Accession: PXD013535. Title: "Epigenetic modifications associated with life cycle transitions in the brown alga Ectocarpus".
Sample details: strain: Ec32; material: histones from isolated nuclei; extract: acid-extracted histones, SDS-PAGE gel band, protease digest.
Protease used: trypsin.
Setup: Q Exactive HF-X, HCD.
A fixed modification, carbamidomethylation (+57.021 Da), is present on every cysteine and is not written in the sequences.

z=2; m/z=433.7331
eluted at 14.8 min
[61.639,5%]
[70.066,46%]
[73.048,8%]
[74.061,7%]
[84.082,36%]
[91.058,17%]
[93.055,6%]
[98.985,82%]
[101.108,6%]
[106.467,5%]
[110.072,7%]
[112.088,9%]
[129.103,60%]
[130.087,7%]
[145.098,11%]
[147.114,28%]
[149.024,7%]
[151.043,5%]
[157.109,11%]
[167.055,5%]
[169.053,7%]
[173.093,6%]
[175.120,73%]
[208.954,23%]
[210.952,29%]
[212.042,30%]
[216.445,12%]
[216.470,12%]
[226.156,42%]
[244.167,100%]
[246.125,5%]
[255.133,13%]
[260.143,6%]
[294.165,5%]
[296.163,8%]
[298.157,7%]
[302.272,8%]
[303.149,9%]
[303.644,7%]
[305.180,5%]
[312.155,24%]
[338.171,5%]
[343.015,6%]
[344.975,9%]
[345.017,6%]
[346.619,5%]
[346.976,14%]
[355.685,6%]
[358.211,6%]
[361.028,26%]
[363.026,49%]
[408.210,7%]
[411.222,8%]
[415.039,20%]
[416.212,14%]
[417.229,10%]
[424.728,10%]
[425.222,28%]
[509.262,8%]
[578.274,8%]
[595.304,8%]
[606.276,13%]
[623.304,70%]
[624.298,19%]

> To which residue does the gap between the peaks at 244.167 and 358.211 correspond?
The two peaks differ by 114.044; this matches asparagine (N), residue mass 114.043.

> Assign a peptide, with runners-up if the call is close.
* RHNTNPK [almost certain, 99%]

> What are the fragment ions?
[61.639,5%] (unassigned)
[70.066,46%] (immonium P)
[73.048,8%] (unassigned)
[74.061,7%] (immonium T)
[84.082,36%] (immonium K-NH3)
[91.058,17%] (unassigned)
[93.055,6%] (unassigned)
[98.985,82%] (unassigned)
[101.108,6%] (immonium K)
[106.467,5%] (unassigned)
[110.072,7%] (immonium H)
[112.088,9%] (immonium R-NH3)
[129.103,60%] (y1-H2O)
[130.087,7%] (y1-NH3)
[145.098,11%] (unassigned)
[147.114,28%] (y1)
[149.024,7%] (unassigned)
[151.043,5%] (unassigned)
[157.109,11%] (unassigned)
[167.055,5%] (unassigned)
[169.053,7%] (unassigned)
[173.093,6%] (unassigned)
[175.120,73%] (unassigned)
[208.954,23%] (unassigned)
[210.952,29%] (unassigned)
[212.042,30%] (unassigned)
[216.445,12%] (unassigned)
[216.470,12%] (unassigned)
[226.156,42%] (y2-H2O)
[244.167,100%] (y2)
[246.125,5%] (b4-H2O(2+))
[255.133,13%] (b4(2+))
[260.143,6%] (unassigned)
[294.165,5%] (b2)
[296.163,8%] (unassigned)
[298.157,7%] (unassigned)
[302.272,8%] (unassigned)
[303.149,9%] (b5-H2O(2+))
[303.644,7%] (b5-NH3(2+))
[305.180,5%] (unassigned)
[312.155,24%] (b5(2+))
[338.171,5%] (unassigned)
[343.015,6%] (unassigned)
[344.975,9%] (unassigned)
[345.017,6%] (unassigned)
[346.619,5%] (unassigned)
[346.976,14%] (unassigned)
[355.685,6%] (y6(2+))
[358.211,6%] (y3)
[361.028,26%] (unassigned)
[363.026,49%] (unassigned)
[408.210,7%] (b3)
[411.222,8%] (unassigned)
[415.039,20%] (unassigned)
[416.212,14%] (unassigned)
[417.229,10%] (unassigned)
[424.728,10%] (p-H2O(2+))
[425.222,28%] (p-NH3(2+))
[509.262,8%] (b4)
[578.274,8%] (unassigned)
[595.304,8%] (a5)
[606.276,13%] (b5-NH3)
[623.304,70%] (b5)
[624.298,19%] (unassigned)

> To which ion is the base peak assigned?
The ion y2 accounts for m/z 244.167: the last 2 residues (PK), charge 1+.

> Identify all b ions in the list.
b2, b3, b4 and b5.

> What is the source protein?
60S ribosomal protein L13a (Esi_0008_0066, D7G6W9), residues 60 to 66.

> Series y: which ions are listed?
y1, y2, y3 and y6.